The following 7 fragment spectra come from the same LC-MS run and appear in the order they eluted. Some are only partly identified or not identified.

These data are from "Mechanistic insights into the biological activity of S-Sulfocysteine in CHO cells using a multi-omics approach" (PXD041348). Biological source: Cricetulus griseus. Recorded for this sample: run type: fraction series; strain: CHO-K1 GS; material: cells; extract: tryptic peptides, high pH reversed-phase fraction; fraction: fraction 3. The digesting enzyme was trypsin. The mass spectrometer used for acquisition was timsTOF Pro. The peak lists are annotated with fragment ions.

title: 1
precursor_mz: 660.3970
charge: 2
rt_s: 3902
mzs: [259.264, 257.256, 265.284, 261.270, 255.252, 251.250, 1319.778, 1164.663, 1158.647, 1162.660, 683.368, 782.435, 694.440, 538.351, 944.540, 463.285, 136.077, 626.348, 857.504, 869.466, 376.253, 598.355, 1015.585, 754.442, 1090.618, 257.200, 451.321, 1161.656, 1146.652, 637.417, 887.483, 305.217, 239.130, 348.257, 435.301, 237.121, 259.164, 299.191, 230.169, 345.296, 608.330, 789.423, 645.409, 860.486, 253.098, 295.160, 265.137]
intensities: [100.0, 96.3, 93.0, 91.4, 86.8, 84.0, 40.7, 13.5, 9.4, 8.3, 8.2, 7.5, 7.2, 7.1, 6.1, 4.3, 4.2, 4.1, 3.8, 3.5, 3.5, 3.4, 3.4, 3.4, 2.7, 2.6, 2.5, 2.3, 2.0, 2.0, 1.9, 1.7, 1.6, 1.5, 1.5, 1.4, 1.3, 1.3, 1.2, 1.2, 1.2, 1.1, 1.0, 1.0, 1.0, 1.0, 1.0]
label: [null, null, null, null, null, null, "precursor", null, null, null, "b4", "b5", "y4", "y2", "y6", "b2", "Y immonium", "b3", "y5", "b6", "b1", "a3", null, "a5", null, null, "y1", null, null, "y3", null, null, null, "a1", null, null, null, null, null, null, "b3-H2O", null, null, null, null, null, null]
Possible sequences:
#1 [+304.2071]-ASYGVSK[+304.2071]: highly likely, 90%

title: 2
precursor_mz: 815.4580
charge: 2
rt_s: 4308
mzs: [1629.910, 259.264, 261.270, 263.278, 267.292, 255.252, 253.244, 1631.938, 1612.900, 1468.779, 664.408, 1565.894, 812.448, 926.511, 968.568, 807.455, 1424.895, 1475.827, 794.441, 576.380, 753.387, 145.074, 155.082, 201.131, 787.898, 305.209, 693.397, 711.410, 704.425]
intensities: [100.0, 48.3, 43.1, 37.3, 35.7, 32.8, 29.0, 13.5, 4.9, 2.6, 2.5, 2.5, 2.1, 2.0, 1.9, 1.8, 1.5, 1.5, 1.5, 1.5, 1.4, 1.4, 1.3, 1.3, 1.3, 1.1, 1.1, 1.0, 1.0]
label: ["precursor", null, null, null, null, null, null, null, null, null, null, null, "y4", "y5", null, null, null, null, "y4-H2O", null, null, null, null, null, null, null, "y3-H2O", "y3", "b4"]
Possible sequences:
#1 [+304.2071]-SAIQNTEMK[+304.2071]: highly likely, 90%

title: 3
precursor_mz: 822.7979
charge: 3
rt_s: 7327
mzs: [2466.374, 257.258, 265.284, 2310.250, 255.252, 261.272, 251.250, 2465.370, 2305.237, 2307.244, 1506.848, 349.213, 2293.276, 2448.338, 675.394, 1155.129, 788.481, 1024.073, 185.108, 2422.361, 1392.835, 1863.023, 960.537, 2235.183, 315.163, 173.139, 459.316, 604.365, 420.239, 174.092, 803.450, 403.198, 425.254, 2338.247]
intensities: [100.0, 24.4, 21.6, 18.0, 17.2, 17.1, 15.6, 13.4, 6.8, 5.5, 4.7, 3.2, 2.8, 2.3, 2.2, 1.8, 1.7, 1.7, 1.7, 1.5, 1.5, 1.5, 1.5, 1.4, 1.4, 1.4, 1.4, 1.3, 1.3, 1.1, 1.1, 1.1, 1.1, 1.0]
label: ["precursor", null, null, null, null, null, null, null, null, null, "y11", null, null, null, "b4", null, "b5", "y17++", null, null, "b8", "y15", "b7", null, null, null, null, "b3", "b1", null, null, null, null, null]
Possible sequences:
#1 [+304.2071]-DLAALGDK[+304.2071]VNSLGETAQR: highly likely, 90%

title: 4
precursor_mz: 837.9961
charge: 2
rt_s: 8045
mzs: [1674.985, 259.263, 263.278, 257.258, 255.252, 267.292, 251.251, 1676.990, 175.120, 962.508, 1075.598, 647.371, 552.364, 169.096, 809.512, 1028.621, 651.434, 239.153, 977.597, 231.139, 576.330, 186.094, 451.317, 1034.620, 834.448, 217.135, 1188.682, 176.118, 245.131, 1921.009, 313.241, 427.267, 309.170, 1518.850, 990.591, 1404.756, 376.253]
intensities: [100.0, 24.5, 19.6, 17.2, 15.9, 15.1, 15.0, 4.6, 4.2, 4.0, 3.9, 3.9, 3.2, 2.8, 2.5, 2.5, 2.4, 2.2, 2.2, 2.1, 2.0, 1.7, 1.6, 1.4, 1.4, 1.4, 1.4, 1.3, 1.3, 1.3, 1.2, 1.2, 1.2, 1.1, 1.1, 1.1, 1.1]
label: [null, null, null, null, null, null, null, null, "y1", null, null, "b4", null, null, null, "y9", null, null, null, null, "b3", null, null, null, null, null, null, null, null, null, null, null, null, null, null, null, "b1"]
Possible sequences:
#1 [+304.2071]-AAEAPFVINAVIR: highly likely, 90%
Source protein: Transmembrane protein 231 (Tmem231, G3I4N6)
Looks chimeric with: [+304.2071]-TELADQLIQSAGPASAVTK[+304.2071] (3+, m/z 836.81): y3 651.434, y5 809.512, y7 977.597, y8 1034.620, b7 1075.598, b8 1188.682, y14 1674.985

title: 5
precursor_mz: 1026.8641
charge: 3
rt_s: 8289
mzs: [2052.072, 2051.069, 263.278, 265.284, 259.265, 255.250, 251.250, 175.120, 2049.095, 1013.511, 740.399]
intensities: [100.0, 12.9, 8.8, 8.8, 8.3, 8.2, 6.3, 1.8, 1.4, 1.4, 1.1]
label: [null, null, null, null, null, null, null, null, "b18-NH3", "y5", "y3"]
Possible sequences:
#1 [+304.2071]-QQLAGNGGPPEGSLDVLQSWC[+57.0215]EK[+304.2071]: about even, 60%

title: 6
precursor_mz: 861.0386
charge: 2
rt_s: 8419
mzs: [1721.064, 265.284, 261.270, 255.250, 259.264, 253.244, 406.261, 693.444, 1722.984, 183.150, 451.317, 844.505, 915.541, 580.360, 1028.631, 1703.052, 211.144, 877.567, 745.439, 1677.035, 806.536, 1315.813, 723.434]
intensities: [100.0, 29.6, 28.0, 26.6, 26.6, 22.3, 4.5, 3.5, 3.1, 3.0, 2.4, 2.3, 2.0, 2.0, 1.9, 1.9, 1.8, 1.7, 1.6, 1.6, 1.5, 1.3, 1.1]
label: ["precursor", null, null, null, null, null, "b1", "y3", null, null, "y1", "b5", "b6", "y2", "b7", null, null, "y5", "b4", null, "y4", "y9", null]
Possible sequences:
#1 [+304.2071]-TPLEVALLEK[+304.2071]: highly likely, 90%

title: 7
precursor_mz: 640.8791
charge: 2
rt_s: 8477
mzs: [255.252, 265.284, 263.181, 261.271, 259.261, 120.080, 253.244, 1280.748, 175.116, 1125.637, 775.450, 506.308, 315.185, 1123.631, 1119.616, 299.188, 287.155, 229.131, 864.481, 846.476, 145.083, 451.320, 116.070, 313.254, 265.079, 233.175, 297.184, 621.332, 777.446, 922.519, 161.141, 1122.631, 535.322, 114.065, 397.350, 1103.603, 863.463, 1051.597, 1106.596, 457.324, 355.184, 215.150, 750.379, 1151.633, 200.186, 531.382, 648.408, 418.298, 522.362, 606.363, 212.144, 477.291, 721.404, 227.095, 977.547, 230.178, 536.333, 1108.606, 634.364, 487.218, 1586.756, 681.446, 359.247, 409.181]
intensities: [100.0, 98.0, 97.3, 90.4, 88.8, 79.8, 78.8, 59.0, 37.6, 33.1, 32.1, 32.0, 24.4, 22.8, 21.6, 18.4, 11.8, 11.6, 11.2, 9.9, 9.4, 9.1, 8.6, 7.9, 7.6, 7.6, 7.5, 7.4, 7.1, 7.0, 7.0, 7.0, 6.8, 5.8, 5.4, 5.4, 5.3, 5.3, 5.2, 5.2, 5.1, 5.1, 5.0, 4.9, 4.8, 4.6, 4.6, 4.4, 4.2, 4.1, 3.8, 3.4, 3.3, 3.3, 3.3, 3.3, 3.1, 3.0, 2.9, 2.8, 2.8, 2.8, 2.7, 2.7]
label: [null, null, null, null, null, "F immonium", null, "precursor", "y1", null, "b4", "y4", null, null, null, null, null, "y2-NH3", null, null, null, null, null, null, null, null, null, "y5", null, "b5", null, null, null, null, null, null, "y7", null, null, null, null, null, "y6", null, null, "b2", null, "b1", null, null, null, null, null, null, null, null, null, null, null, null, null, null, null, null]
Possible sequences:
#1 [+304.2071]-LIEDFLAR: almost certain, 99%
Source protein: Trafficking protein particle complex subunit (Trappc3, G3H9W6)